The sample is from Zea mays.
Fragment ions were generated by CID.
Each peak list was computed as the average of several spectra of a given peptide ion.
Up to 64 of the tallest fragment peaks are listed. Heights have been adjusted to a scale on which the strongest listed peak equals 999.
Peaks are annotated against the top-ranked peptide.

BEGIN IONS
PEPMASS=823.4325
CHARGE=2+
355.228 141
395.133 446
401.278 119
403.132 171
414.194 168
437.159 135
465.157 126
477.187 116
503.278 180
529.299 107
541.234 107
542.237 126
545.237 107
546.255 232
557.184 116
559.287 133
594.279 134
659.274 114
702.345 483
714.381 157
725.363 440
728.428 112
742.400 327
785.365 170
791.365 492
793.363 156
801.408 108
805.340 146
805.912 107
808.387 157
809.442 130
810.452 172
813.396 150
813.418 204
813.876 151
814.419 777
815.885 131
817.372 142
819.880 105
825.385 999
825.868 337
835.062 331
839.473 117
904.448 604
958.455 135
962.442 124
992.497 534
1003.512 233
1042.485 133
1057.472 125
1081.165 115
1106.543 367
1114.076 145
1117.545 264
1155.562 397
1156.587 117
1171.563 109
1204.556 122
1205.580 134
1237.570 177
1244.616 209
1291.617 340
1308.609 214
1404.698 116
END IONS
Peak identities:
mz,ion
503.278,y4
791.365,y6
904.448,y7
1003.512,y8
1117.545,y9
559.287,y9 2+
1291.617,y11
1404.698,y12
355.228,b3
529.299,b5
742.400,b7
594.279,y10-NH3 2+
725.363,b7-NH3
814.419,precursor-H2O 2+
Suggested sequence: QLLSSNVLC[Carbamidomethyl]QDQLK
Match probability: 99%
Modifications: carbamidomethylation on C9; Elemental formula: C69H120N20O24S; Calculated mass: 1644.8505 Da; Stretches of unproven order: Q1-L2, C9-Q10, D11-K14